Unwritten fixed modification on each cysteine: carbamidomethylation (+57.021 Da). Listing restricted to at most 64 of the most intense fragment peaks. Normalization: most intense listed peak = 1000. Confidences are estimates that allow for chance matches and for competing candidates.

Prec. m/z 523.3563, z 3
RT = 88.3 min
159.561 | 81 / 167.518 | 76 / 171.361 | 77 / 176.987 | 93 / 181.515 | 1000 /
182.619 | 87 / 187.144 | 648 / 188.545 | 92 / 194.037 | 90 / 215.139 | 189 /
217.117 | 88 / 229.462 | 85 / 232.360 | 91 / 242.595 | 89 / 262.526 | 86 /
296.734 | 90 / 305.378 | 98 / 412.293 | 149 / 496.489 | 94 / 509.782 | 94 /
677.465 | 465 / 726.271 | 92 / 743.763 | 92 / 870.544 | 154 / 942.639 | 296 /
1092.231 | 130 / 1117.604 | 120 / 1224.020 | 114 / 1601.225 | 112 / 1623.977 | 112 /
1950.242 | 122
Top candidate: TLGIKLPFLVLIIK
Reliability: 90%
Calculated mass: 1567.0477 Da | Error: -0.4 ppm | Intensity explained: 37% | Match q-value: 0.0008 | Protein match: Cilia- and flagella-associated protein 20 (CFAP20, A8IU92) | Taxon: Chlamydomonas reinhardtii | Measured neutral mass: 1567.047 Da | Residues the ladder does not order: T1-L2, G3-L6, P7-F8, L9-L11, I12-K14
Assignments:
- y3^2, 187.144
- y12^2, 677.465
- y8, 942.639
- b2, 215.139
- b8, 870.544
- LGIK internal, 412.293

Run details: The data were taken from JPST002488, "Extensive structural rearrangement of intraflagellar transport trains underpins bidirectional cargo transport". The biological source of the sample is Chlamydomonas reinhardtii. Recorded for this sample: strain: CC-4422 (dhc1b-3, mt+); genotype: dhc1b-3 temperature-sensitive dynein-2 heavy chain mutant; material: cilia; treatment: 34 °C for 10 hours, in situ DSSO cross-linking; medium: Tris-acetate-phosphate (TAP); extract: DSSO cross-linked peptides, size exclusion chromatography fraction; fraction: SEC C4. Digestion: trypsin. Instrument of acquisition: Orbitrap Eclipse.